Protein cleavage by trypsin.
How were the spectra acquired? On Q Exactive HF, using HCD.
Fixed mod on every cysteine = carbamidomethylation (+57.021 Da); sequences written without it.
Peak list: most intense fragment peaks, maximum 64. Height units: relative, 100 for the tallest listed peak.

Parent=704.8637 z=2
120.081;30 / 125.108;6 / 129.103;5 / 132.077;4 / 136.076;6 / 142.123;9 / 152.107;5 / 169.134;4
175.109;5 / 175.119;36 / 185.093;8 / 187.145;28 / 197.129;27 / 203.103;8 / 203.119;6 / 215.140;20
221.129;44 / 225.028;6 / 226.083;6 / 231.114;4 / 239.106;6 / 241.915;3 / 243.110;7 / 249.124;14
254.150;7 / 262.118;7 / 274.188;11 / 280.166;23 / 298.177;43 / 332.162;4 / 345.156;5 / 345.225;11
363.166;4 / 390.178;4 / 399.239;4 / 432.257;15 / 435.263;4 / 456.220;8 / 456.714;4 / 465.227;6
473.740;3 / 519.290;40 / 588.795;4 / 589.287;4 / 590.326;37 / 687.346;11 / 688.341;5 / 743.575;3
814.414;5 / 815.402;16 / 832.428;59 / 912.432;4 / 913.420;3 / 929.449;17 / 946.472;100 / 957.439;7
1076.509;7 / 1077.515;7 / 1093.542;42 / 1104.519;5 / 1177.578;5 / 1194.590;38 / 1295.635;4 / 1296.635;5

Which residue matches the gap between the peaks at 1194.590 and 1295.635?
They sit 101.045 apart, and that matches threonine (T) (residue mass 101.048).

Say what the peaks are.
946.472 [y9] | 832.428 [y8] | 221.129 [TF-CO internal] | 298.177 [b3-H2O] | 1093.542 [y10] | 519.290 [y5] | 1194.590 [y11] | 590.326 [y6] | 175.119 [y1] | 120.081 [immonium F] | 187.145 [a2] | 197.129 [b2-H2O] | 215.140 [b2] | 929.449 [y9-NH3] | 815.402 [y8-NH3] | 432.257 [y4] | 249.124 [TF internal] | 687.346 [b6-H2O] | 274.188 [y2] | 345.225 [y3] | 203.103 [TT internal] | 185.093 [TT-H2O internal] | 262.118 [FN internal] | 243.110 [NQ internal] | 1077.515 [y10-NH3 M+1] | 1076.509 [y10-NH3] | 465.227 [y9-NH3^2] | 175.109 [TT-CO internal] | 814.414 [y8-H2O] | 1296.635 [y12 M+1] | 345.156 [TFN-H2O internal] | 390.178 [FNQ internal] | 231.114 [TF-H2O internal] | 363.166 [TFN internal] | 1295.635 [y12] | 588.795 [y11-H2O^2] | 589.287 [y11-NH3^2] | 473.740 [y9^2]

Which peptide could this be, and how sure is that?
LTTFNQNASSAVR
Estimated confidence: near certain

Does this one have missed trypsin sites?
None were missed.

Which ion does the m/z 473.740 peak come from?
The peak at m/z 473.740 is y9^2: the last 9 residues (NQNASSAVR), charge 2+.

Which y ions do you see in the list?
y1, y2, y3, y4, y5, y6, y8, y9, y10, y11 and y12.